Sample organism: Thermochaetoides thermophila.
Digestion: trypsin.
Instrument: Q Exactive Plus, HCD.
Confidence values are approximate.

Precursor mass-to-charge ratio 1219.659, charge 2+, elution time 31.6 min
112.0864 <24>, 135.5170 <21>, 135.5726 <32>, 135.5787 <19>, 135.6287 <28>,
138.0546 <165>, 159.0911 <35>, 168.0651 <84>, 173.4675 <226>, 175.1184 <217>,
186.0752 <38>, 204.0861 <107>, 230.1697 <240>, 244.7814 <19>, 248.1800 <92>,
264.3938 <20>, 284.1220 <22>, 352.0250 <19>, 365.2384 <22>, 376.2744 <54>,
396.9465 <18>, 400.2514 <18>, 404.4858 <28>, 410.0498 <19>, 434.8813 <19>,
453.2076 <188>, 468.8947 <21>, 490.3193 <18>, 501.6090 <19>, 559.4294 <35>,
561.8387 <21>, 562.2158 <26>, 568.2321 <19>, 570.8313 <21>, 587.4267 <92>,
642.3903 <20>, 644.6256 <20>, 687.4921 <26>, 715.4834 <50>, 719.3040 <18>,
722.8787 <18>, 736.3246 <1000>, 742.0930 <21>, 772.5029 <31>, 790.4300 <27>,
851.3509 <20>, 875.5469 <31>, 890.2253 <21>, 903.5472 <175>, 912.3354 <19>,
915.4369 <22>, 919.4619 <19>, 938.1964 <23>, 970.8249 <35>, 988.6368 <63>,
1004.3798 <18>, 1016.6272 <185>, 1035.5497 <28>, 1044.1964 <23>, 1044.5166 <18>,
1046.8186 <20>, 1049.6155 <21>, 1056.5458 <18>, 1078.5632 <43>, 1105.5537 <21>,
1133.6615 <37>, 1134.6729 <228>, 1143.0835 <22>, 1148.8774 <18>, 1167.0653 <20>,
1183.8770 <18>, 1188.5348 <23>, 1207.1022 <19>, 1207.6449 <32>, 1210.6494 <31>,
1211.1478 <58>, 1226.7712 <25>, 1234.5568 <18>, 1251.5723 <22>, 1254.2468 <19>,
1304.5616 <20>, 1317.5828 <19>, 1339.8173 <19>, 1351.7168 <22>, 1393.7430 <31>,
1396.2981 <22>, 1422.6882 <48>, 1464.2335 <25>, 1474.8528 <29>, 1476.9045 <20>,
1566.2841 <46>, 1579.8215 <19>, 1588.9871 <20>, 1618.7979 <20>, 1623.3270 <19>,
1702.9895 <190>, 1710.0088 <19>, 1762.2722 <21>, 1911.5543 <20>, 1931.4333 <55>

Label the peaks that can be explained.
y1 (175.1184) | y3 (453.2076) | y4 (568.2321) | y6 (736.3246) | y7 (851.3509) | y12 (1422.6882) | b1 (587.4267) | b2 (715.4834) | b3 (772.5029) | b4 (903.5472) | b5 (1016.6272) | b7 (1226.7712) | b11 (1702.9895) | y6-17 (719.3040) | a1 (559.4294) | a2 (687.4921) | a4 (875.5469) | a5 (988.6368) | p-18(2+) (1210.6494) | p-17(2+) (1211.1478) | int(DPA) (284.1220) | int(PADYD) (562.2158) | imm(R-17) (112.0864) | cleaved tag (230.1697)

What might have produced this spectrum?
[+229.1629]-K[+229.1629]QGMLPLTFIDPADYDR
Assignment confidence: very strong

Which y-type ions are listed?
y1, y3, y4, y6, y7 and y12.

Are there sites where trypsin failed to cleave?
After K1; 1 in total.

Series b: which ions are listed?
b1, b2, b3, b4, b5, b7 and b11.